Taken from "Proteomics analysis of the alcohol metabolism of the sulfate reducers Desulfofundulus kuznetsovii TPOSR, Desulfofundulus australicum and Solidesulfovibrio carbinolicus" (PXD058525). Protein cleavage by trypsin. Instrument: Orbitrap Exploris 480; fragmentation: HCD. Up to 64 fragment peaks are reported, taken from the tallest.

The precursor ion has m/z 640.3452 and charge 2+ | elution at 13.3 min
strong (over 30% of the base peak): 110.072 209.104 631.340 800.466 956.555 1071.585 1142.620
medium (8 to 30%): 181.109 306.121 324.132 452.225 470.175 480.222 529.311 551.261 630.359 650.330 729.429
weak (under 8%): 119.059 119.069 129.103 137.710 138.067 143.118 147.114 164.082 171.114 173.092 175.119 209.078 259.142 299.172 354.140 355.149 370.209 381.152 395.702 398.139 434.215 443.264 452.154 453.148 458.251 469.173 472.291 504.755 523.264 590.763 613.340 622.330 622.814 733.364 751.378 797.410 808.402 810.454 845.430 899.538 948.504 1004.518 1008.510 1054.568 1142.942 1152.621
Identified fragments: 175.12 y1, 472.29 y4, 529.31 y5, 630.36 y6, 729.43 y7, 800.47 y8, 899.54 y9, 956.56 y10, 1071.59 y11, 1142.62 y12, 209.10 b2, 324.13 b3, 381.15 b4, 480.22 b5, 551.26 b6, 650.33 b7, 751.38 b8, 808.40 b9, 1004.52 b11, 259.14 y2-NH3, 306.12 b3-H2O, 733.36 b8-H2O, 395.70 b9-H2O 2+, 181.11 a2, 452.23 a5, 523.26 a6, 622.33 a7, 631.34 precursor-H2O 2+, 143.12 VA-CO internal, 171.11 VA internal, 110.07 imm H
Putative peptide: HADGVAVTGPVTR
Estimated confidence: 0.99
Modifications: none
Calculated monoisotopic mass: 1278.6680 Da
Error: +6.1 ppm
Share of listed intensity explained: 88%
Cleavages seen: 11 of 12
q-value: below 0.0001
Source protein: Hydrogenase (C3Y92_16520, A0A4P6I469)
Location: 167-179
Precursor neutral mass: 1278.676 Da
Order taken from the database: P10-V11